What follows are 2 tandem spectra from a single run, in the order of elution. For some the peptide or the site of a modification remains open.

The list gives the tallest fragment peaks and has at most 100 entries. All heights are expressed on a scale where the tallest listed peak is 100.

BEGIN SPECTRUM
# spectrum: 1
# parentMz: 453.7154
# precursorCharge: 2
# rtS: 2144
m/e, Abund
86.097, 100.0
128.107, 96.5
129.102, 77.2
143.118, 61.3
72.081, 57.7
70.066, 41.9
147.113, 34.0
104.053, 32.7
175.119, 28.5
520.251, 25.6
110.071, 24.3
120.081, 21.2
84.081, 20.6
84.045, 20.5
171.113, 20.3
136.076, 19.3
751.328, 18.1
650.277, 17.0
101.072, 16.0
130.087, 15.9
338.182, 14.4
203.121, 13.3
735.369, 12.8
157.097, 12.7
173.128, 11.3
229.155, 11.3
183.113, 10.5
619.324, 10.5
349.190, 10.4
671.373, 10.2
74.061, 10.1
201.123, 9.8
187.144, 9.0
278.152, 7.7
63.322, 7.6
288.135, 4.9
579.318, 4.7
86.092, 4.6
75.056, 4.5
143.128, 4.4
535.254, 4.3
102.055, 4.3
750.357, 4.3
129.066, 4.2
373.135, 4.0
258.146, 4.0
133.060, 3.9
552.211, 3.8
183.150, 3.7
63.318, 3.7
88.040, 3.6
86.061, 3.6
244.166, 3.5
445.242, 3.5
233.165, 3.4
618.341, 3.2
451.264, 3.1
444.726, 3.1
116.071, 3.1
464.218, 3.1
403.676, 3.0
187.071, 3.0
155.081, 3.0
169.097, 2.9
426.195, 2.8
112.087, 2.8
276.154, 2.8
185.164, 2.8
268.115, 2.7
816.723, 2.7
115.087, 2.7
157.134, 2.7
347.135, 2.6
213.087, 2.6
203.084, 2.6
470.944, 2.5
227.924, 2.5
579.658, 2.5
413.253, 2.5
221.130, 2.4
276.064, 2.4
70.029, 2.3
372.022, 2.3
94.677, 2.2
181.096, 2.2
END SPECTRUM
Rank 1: [Acetyl]-LTDADAMK
Est. probability: 99%
Labelled peaks: 86.097 = immonium L/I, 128.107 = a1, 129.102 = y1-H2O, 147.113 = y1, 104.053 = immonium M, 84.081 = immonium K-NH3, 751.328 = y7, 650.277 = y6, 130.087 = y1-NH3, 229.155 = a2, 349.190 = y3, 74.061 = immonium T, 278.152 = y2, 535.254 = y5, 373.135 = int DADA, 88.040 = immonium D, 464.218 = y4

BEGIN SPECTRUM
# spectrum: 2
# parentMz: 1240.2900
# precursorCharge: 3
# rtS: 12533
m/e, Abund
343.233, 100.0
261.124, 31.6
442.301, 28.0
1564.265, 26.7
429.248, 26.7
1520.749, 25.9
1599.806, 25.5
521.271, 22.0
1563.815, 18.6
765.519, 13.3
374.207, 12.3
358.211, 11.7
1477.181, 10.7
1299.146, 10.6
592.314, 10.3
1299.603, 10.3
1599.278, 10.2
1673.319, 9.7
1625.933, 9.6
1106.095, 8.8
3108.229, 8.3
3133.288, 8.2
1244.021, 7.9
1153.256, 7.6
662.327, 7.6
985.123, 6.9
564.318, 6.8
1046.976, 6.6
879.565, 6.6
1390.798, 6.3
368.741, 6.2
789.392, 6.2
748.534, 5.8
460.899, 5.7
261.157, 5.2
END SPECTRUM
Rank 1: YPLFASGSDDGSVIVC[Carbamidomethyl]HGMVYN[Deamidated]DLLQNPLLVPVK
Est. probability: 45%
Alternatives: YPLFASGSDDGSVIVC[Carbamidomethyl]HGMVYNDLLQ[Deamidated]NPLLVPVK (40%)
The doubt is over which residue is modified.
Labelled peaks, taking the likeliest candidate: 343.233 = y3, 261.124 = b2, 442.301 = y4, 1564.265 = y29++, 429.248 = int PLFA, 1520.749 = y28++, 1599.806 = y30++, 521.271 = b4, 765.519 = y7, 374.207 = b3, 358.211 = int PLF, 592.314 = b5, 1673.319 = y31++, 564.318 = a5, 1046.976 = b20++, 879.565 = y8, 261.157 = int LF

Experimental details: Derived from Homo sapiens. Experimental condition: material: cultured cells; medium: RPMI 1640 with 10% fetal calf serum. Proteolytic enzyme: trypsin. Note that fragmentation was by HCD.